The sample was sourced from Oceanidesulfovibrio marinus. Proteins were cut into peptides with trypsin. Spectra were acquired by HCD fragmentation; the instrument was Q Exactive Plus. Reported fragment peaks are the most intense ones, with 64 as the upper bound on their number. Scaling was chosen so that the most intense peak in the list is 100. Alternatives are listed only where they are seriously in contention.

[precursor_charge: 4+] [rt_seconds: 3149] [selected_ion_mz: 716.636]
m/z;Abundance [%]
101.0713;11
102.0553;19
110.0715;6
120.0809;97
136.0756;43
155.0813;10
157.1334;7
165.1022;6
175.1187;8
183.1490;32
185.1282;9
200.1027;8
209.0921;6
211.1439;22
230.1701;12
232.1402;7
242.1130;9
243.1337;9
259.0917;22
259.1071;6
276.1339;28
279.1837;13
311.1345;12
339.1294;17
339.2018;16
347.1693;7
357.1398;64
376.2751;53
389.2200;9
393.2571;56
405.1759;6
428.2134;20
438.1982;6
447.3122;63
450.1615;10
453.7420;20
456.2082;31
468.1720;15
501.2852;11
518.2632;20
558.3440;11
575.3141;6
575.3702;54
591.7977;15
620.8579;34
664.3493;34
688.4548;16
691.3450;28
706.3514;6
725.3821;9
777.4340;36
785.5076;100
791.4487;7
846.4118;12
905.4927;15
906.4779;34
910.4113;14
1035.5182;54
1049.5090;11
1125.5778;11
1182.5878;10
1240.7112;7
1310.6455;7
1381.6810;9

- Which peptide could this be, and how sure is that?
  [+229.1629]-AAEYIEEFQAIEPGSDVPLQAK[+229.1629]
Confidence in the match: 0.99
Alternative assignments: none

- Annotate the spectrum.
  101.0713: Q immonium
102.0553: E immonium
120.0809: F immonium
136.0756: Y immonium
155.0813: int PG
157.1334: int AI-28
183.1490: int PL-28
185.1282: int AI
200.1027: int QA
211.1439: int PL
230.1701: intact tag
242.1130: int PGS
243.1337: int IE
259.0917: int EE
276.1339: int FQ
339.2018: int PLQ
347.1693: int FQA
357.1398: int PGSD
376.2751: y1
393.2571: y5^2
405.1759: int EFQ
447.3122: y2
456.2082: int PGSDV
501.2852: b3
558.3440: y3-17
575.3702: y3
620.8579: y10^2
664.3493: b4
688.4548: y4
777.4340: b5
785.5076: y5
906.4779: b6
1035.5182: b7
1182.5878: b8
1240.7112: y10
1310.6455: b9
1381.6810: b10

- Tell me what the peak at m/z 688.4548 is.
  The signal at m/z 688.4548 is annotated y4: the last 4 residues (LQAK), charge 1+.